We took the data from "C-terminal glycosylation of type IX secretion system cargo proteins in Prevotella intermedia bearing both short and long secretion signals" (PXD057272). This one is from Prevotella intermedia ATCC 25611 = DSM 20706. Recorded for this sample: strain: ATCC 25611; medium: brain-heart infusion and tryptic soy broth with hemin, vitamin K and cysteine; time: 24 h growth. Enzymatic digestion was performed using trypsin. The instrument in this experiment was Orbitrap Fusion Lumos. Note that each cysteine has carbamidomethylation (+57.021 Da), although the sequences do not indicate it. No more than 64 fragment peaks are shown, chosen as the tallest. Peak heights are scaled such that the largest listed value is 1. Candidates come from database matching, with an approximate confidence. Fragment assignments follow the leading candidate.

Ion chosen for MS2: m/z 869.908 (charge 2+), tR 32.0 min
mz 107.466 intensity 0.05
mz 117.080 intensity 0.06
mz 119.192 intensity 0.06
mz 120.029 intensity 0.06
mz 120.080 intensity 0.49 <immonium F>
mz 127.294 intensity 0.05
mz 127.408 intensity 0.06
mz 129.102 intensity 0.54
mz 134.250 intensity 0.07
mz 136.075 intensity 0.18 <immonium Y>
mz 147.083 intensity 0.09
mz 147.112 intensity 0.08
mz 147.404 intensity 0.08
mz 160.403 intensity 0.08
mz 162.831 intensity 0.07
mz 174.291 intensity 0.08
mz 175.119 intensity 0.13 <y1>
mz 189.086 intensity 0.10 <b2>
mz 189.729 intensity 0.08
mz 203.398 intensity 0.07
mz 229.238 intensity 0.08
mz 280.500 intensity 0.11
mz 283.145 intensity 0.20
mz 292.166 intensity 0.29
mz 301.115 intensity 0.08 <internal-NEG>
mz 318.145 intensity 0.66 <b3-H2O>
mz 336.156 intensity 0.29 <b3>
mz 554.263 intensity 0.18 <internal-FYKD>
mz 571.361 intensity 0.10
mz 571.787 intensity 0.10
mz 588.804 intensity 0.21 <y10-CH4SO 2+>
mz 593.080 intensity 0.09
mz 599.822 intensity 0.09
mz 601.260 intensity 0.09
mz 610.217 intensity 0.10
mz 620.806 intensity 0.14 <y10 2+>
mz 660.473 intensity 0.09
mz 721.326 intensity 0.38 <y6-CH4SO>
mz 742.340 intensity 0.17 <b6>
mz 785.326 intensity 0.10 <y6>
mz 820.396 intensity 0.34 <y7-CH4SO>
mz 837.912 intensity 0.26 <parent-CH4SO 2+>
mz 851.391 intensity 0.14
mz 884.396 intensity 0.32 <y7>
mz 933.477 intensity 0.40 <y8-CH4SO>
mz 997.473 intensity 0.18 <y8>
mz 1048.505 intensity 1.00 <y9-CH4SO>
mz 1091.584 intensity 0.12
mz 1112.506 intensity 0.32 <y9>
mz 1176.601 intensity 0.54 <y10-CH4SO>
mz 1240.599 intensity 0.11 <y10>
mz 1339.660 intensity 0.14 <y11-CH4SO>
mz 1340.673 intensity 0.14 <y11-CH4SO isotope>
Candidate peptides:
* STFYKDIVYNEGM[+15.9949]R, probability 0.99
Modified residues: oxidation on M13; Molecular formula: C77H115N19O25S; Theoretical neutral mass: 1737.8032 Da; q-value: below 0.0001; Measured neutral mass: 1737.801 Da; Order taken from the database: S1-T2, Y9-M13